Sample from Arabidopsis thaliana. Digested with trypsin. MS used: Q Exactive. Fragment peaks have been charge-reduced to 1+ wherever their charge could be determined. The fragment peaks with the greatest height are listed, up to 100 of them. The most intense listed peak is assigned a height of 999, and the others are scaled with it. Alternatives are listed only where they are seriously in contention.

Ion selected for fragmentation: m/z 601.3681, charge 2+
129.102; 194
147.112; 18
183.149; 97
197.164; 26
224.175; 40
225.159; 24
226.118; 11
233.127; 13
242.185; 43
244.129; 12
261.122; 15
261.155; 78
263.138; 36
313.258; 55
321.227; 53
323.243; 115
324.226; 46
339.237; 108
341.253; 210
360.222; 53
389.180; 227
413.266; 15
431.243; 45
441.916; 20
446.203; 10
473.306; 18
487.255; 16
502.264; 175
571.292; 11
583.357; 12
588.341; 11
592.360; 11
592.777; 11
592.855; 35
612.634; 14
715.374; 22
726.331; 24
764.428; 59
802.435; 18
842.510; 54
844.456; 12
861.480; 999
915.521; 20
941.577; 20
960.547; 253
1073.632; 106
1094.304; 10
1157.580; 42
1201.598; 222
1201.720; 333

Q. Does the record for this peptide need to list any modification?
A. No, none to report.

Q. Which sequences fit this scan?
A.
- KLVPYQIVNK (secure)

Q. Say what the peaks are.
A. y7 (861.48), precursor (1201.72), y8 (960.55), internal-PYQ (389.18), b3 (341.25), y1-H2O (129.10), internal-PYQI (502.26), b3-H2O (323.24), y9 (1073.63), y2 (261.16), y6 (764.43), a3 (313.26), b7 (842.51), y3 (360.22), b3-NH3 (324.23), y7^2+ (431.24), b2 (242.19), b2-H2O (224.18), precursor-NH3^2+ (592.86), b2-NH3 (225.16), internal-PYQIVN (715.37), b8 (941.58), y1 (147.11), y4 (473.31), internal-PY (261.12), internal-PY-CO (233.13), y7-NH3 (844.46), b5-H2O (583.36), y2-NH3 (244.13), precursor-H2O^2+ (592.36)

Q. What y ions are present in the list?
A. y1, y2, y3, y4, y6, y7, y8 and y9.

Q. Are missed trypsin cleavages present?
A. 1, on the C-terminal side of K1.

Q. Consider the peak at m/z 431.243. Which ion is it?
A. m/z 431.243: y7^2+, the last 7 residues (PYQIVNK), charge 2+.

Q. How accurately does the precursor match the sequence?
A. The error is -1.2 ppm relative to the theoretical m/z of 601.3688.